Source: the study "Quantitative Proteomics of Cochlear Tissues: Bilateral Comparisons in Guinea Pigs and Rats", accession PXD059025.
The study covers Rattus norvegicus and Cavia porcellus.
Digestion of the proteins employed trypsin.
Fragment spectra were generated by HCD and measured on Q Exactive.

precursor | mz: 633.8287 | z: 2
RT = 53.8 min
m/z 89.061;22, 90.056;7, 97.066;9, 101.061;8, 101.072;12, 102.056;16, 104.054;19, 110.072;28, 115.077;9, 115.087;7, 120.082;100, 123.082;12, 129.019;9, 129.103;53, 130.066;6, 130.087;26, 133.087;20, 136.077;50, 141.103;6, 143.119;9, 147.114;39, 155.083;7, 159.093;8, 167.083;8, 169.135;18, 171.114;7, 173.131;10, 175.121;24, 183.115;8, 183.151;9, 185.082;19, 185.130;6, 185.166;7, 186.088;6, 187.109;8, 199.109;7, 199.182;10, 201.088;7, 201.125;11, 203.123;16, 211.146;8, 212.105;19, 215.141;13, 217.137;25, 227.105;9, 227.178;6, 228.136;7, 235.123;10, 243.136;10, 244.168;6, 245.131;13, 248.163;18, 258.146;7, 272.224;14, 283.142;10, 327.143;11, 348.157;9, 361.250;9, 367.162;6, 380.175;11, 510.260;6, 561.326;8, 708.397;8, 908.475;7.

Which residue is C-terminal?
Lysine, i.e. K.

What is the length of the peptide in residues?
It has 11 residues.

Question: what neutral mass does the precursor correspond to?
1265.643 Da, the result of (m/z minus 1.00728) times 2.

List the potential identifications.
- FPNAEFAEITK (very strong)

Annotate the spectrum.
120.08 [imm(F)], 129.10 [y(1)-H2O], 147.11 [y(1)], 130.09 [y(1)-NH3], 217.14 [a(2)], 248.16 [y(2)], 102.06 [imm(E)], 245.13 [b(2)], 283.14 [int(PNA)], 348.16 [int(AEF)], 361.25 [y(3)], 708.40 [y(6)], 561.33 [y(5)], 908.48 [y(8)]

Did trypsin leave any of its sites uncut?
There are none.

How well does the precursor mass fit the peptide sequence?
Theoretical m/z 633.8219; mass error +10.8 ppm.